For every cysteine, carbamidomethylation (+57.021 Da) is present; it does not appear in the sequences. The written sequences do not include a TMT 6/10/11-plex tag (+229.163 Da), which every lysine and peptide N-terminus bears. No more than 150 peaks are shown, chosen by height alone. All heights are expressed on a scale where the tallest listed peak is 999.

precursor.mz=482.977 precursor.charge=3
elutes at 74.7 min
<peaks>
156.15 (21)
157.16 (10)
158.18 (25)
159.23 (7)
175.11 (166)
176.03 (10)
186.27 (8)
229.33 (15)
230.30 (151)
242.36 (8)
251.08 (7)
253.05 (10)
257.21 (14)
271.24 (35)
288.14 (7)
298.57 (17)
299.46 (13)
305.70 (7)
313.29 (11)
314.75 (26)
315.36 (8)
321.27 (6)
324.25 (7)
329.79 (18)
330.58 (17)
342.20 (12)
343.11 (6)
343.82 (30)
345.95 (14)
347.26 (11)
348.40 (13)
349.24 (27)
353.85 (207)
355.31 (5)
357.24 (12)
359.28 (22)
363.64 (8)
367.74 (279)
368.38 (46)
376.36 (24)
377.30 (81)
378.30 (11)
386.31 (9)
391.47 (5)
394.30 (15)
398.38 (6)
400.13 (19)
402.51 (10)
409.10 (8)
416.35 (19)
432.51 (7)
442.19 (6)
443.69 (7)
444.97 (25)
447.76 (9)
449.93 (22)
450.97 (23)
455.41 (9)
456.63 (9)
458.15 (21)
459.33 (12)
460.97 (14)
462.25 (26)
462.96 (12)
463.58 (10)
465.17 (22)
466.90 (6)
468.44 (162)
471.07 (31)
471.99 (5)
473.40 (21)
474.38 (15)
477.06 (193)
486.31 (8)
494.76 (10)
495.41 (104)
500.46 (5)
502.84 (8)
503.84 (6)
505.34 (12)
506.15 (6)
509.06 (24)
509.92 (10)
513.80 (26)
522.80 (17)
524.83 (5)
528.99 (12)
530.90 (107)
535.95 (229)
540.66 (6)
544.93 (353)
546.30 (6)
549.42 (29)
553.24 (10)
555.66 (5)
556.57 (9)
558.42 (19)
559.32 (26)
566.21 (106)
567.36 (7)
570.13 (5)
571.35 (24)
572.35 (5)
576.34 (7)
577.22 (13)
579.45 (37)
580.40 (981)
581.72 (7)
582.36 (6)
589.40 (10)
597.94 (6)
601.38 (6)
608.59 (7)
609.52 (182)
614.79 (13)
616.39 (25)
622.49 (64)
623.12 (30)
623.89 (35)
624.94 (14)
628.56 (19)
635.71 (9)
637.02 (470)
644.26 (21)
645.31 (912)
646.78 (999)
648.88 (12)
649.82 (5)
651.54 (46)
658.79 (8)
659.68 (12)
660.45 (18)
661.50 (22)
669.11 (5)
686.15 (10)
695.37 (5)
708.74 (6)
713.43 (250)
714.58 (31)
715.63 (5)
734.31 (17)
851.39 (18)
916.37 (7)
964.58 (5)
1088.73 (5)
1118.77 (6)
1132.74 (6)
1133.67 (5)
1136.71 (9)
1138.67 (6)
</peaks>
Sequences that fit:
1) FKPGTVALR [99%]
Chemical formula: C62[13C]8H117N15[15N]2O15; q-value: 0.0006
Fragment assignments: y1 at 175.11, y3 at 359.28, y4 at 458.15, y5 at 559.32, y6 at 616.39, y7 at 713.43, b1 at 377.30, b2++ at 367.74, b4++ at 444.97, b5++ at 495.41, b6++ at 544.93, b7++ at 580.40, b8++ at 637.02, y1-NH3 at 158.18, a1 at 349.24, y8++ or b6-H2O++ at 535.95, p-H2O+++ at 477.06, b1 iso1 at 378.30, y7 iso1 at 714.58

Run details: Biological source: Paratrimastix pyriformis. Sample details: material: cells; tmt channels: differential centrifugation subcellular fractions (LOPIT). Proteolysis: trypsin. Setup: Orbitrap Fusion, CID. MS2 resolution: low (0.5 m/z tolerance).